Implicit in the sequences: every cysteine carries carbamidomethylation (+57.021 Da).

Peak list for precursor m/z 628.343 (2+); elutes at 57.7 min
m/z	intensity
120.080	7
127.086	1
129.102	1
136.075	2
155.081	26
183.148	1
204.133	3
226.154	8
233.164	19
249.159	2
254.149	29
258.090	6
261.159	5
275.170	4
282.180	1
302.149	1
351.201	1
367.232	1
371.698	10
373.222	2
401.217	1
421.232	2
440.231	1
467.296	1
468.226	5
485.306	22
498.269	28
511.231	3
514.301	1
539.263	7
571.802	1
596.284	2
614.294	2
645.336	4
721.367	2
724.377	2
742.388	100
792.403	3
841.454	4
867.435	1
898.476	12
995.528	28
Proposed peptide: LFPGVPCPLAGK - 99%
Mods: only the fixed ones
Molecular formula: C59H94N14O14S
Theoretical neutral mass: 1254.6795 Da
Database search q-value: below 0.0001
Fragment ions:
120.080	7	immonium F
127.086	1	PG-CO internal
129.102	1	y1-H2O
136.075	2	none
155.081	26	PG internal
183.148	1	none
204.133	3	y2
226.154	8	none
233.164	19	a2
249.159	2	none
254.149	29	PGV internal
258.090	6	PC internal
261.159	5	b2
275.170	4	y3
282.180	1	PLA internal
302.149	1	FPG internal
351.201	1	PGVP internal
367.232	1	none
371.698	10	y7++
373.222	2	none
401.217	1	FPGV internal
421.232	2	y8++
440.231	1	none
467.296	1	none
468.226	5	PCPL internal
485.306	22	y5
498.269	28	y10++
511.231	3	PGVPC internal
514.301	1	b5
539.263	7	PCPLA internal
571.802	1	y11++
596.284	2	PCPLAG internal
614.294	2	none
645.336	4	y6
721.367	2	none
724.377	2	none
742.388	100	y7
792.403	3	none
841.454	4	y8
867.435	1	none
898.476	12	y9
995.528	28	y10

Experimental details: The enzyme used for digestion was trypsin. Peptides were fragmented with HCD and the spectra were recorded on Orbitrap Fusion Lumos.